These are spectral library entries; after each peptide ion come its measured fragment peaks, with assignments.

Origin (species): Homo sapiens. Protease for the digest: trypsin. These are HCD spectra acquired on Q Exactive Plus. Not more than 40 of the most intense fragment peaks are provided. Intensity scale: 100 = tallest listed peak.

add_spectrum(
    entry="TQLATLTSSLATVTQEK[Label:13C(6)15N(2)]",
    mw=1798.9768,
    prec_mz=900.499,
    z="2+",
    data=[(159.092, 10), (185.093, 11), (195.076, 11), (212.103, 5, "b2-H2O"), (223.108, 12), (226.118, 5), (230.114, 100, "b2"), (251.102, 12), (268.165, 7, "int(LAT-H2O)"), (284.169, 5, "y2"), (286.175, 6, "int(LAT)"), (314.134, 10), (332.145, 5), (343.199, 39, "b3"), (380.146, 12), (414.237, 12, "b4"), (497.274, 10, "b5-H2O"), (513.277, 28, "y4"), (515.287, 7, "b5"), (577.265, 6), (610.361, 9, "b6-H2O"), (612.346, 10, "y5"), (646.286, 6), (713.395, 15, "y6"), (763.368, 5), (784.430, 20, "y7"), (897.519, 10, "y8"), (984.549, 17, "y9"), (1071.580, 29, "y10"), (1164.649, 6), (1172.627, 51, "y11"), (1285.712, 22, "y12"), (1289.582, 8), (1290.584, 15), (1306.686, 5), (1308.680, 22), (1354.580, 12), (1386.761, 32, "y13"), (1457.792, 24, "y14"), (1570.879, 15, "y15")]
)
Match probability: 99%

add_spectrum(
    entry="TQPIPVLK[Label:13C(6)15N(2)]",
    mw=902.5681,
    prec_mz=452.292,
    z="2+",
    data=[(101.071, 6, "Q immonium"), (119.082, 96), (120.083, 5), (136.076, 4), (137.104, 3), (137.117, 5, "y1-H2O"), (155.128, 6, "y1"), (169.134, 7, "int(PV-CO)"), (170.061, 3), (173.129, 4), (178.050, 6), (183.149, 13, "int(PI-CO)"), (187.145, 4), (187.976, 5), (195.077, 32), (197.129, 16, "int(PV)"), (199.977, 4), (202.119, 8, "a2"), (211.144, 15, "int(PI)"), (212.104, 7, "b2-H2O"), (230.114, 45, "b2"), (235.944, 6), (250.201, 4, "y2-H2O"), (268.211, 18, "y2"), (295.966, 4), (308.196, 6, "int(PIP)"), (310.212, 19, "int(IPV)"), (313.975, 5), (337.738, 4, "y6^2"), (407.266, 12, "int(PIPV)"), (413.254, 4), (460.344, 4), (463.333, 4), (464.333, 100, "y4"), (492.355, 3), (520.354, 6, "int(PIPVL)"), (577.416, 4, "y5"), (673.477, 4), (674.470, 55, "y6"), (785.506, 3, "y7-NH3")]
)
Match probability: 99%

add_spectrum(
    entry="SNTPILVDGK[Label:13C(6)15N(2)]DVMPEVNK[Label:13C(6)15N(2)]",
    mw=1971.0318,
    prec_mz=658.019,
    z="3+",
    data=[(155.127, 14, "y1"), (157.061, 19), (167.045, 9), (174.087, 12, "a2"), (181.098, 8), (183.149, 41, "int(PI-CO)"), (185.056, 18, "b2-NH3"), (187.144, 16), (194.138, 9, "int(GK[Label:13C(6)15N(2)])"), (202.082, 100, "b2"), (211.144, 39, "int(PI)"), (227.103, 13, "int(PE)"), (252.144, 8, "y2-NH3"), (257.124, 16), (269.170, 37, "y2"), (286.104, 8, "b3-NH3"), (294.181, 11, "int(TPI-H2O)"), (303.130, 27, "b3"), (312.192, 8, "int(TPI)"), (324.229, 26, "int(PIL)"), (326.172, 11, "int(PEV)"), (368.239, 16, "y3"), (538.327, 8, "int(PILVD)"), (566.806, 10, "y10^2"), (594.335, 75, "y5"), (624.318, 9, "y11^2"), (634.355, 32), (673.855, 10, "y12^2"), (725.375, 26, "y6"), (730.393, 33, "y13^2"), (786.938, 12, "y14^2"), (824.445, 12, "y7"), (835.464, 34, "y15^2"), (885.985, 10, "y16^2"), (939.469, 23, "y8"), (1076.597, 12), (1101.621, 9), (1132.604, 14, "y10"), (1247.631, 22, "y11"), (1346.691, 17, "y12")]
)
Match probability: 99%

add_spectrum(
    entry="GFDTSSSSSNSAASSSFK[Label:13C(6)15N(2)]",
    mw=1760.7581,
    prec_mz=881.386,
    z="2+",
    data=[(155.127, 15, "y1"), (169.133, 22), (171.077, 35, "int(TS-H2O)"), (177.103, 90, "a2"), (189.087, 33, "int(TS)"), (197.129, 17), (205.098, 51, "b2"), (217.081, 50, "int(DT)"), (263.102, 14, "int(FD)"), (286.104, 21), (298.140, 24), (302.195, 14, "y2"), (320.126, 75, "b3"), (389.227, 24, "y3"), (399.192, 11), (403.163, 14, "b4-H2O"), (421.173, 17, "b4"), (445.168, 14), (476.262, 38, "y4"), (483.224, 19), (490.193, 29, "b5-H2O"), (508.211, 12, "b5"), (563.295, 67, "y5"), (634.329, 39, "y6"), (682.847, 15), (705.363, 22, "y7"), (708.026, 13), (792.400, 40, "y8"), (824.415, 15), (906.455, 41, "y9"), (993.481, 56, "y10"), (995.517, 11), (1080.504, 84, "y11"), (1149.528, 13, "y12-H2O"), (1167.538, 91, "y12"), (1254.571, 100, "y13"), (1306.627, 15), (1341.605, 74, "y14"), (1442.649, 18, "y15"), (1557.688, 15, "y16")]
)
Match probability: 99%